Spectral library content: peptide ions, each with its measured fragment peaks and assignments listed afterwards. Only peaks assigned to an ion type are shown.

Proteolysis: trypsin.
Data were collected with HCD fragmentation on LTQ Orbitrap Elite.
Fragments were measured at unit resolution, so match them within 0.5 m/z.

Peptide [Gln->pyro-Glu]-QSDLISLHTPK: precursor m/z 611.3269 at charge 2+
{129.1, 21%} (y1-H2O),
{181.1, 15%} (b2-H2O),
{244.1, 27%} (y2),
{345.3, 25%} (y3),
{398.5, 18%} (y7++),
{399.2, 42%} (a4),
{427.2, 67%} (b4),
{428.2, 10%} (b4 iso1),
{439.3, 24%} (b8++),
{455.0, 21%} (y8++),
{482.4, 14%} (y4),
{512.4, 15%} (y9++ or a5),
{540.2, 14%} (b5),
{595.4, 11%} (y5),
{602.5, 32%} (precursor-H2O++),
{664.4, 19%} (y6-H2O),
{682.4, 100%} (y6),
{683.5, 28%} (y6 iso1),
{795.5, 36%} (y7),
{796.5, 13%} (y7 iso1),
{978.6, 12%} (b9)
Certainty: confident

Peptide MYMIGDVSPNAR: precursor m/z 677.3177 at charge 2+
{246.2, 27%} (y2),
{267.1, 93%} (a2),
{295.2, 68%} (b2),
{426.1, 38%} (b3),
{544.3, 38%} (y5),
{643.4, 51%} (y6),
{815.5, 100%} (y8),
{816.4, 39%} (y8 iso1),
{928.6, 46%} (y9),
{1059.6, 39%} (y10)
Certainty: confident